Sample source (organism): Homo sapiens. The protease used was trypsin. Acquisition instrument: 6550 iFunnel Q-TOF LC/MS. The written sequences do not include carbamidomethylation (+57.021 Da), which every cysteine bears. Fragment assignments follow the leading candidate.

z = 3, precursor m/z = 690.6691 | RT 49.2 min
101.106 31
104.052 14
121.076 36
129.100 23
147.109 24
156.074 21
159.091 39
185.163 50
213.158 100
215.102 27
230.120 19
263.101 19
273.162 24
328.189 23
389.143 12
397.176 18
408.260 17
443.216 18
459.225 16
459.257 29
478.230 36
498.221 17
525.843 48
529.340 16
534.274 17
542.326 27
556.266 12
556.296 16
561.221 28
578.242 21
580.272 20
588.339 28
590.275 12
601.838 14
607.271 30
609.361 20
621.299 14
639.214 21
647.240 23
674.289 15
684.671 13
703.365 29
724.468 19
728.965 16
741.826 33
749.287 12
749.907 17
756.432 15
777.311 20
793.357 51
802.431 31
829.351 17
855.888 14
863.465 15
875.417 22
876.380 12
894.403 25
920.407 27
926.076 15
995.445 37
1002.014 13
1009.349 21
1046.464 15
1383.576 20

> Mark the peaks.
478.23 y_4+, 607.27 y_5+ +E, 793.36 y_6+ +W, 397.18 y_6++, 894.40 y_7+ +T, 995.45 y_8+ +T, 498.22 y_8++, 578.24 y_9++ +C, 1383.58 y_11+ +DL, 741.83 y_12++ +V, 855.89 y_14++ +DI, 213.16 b_2+ +VI, 588.34 b_5+ +FDI, 802.43 b_7+ +VD, 876.38 y_7-H2O+, 920.41 y_15-H2O++, 185.16 a_2+, 684.67 precursor-H2O+++, 215.10 int VD, 263.10 int FD, 101.11 imm(K), 104.05 imm(M), 159.09 imm(W)

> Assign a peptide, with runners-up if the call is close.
{"VIFDIVDLCTTWEAMEK": "99%"}

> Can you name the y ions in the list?
y4, y5, y6, y7, y8, y9, y11, y12 and y14.

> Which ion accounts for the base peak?
m/z 213.158 represents b_2+, namely the first 2 residues (VI), charge 1+.